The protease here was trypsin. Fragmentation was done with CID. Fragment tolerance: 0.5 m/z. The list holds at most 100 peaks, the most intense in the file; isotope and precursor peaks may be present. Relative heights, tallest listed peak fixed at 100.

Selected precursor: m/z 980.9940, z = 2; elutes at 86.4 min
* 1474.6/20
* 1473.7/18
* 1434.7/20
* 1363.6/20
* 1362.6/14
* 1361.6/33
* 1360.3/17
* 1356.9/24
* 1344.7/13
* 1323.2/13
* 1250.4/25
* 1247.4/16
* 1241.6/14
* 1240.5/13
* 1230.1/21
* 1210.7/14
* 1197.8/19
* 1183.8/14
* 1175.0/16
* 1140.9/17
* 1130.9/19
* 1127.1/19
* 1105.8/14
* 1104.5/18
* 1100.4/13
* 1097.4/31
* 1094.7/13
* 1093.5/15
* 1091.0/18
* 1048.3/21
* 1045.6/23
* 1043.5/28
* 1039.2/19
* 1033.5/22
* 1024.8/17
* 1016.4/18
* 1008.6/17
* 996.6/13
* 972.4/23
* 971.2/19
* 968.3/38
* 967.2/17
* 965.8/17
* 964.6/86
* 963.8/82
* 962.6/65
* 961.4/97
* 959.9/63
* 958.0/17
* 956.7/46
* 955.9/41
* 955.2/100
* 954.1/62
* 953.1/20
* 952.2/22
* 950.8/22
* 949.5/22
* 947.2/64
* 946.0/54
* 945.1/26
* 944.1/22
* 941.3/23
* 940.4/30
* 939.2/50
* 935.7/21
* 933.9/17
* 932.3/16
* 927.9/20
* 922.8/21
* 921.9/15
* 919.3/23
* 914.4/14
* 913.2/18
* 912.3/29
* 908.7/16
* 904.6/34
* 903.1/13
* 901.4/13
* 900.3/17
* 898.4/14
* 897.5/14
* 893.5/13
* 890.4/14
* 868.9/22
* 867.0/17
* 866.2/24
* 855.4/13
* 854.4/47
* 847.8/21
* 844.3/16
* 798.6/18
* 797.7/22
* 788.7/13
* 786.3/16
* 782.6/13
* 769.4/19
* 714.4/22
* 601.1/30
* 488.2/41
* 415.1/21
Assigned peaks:
m/z 488.2: y4
m/z 601.1: y5
m/z 1043.5: y9
m/z 714.4: y6
m/z 415.1: b3
m/z 1474.6: b13 isotope
m/z 1473.7: b13
m/z 900.3: b8-H2O
m/z 1247.4: b11
Rank 1: (+57.02)-IEDLGDSMEEALILDIK
Est. probability: 25%
Measured neutral mass: 1959.973 Da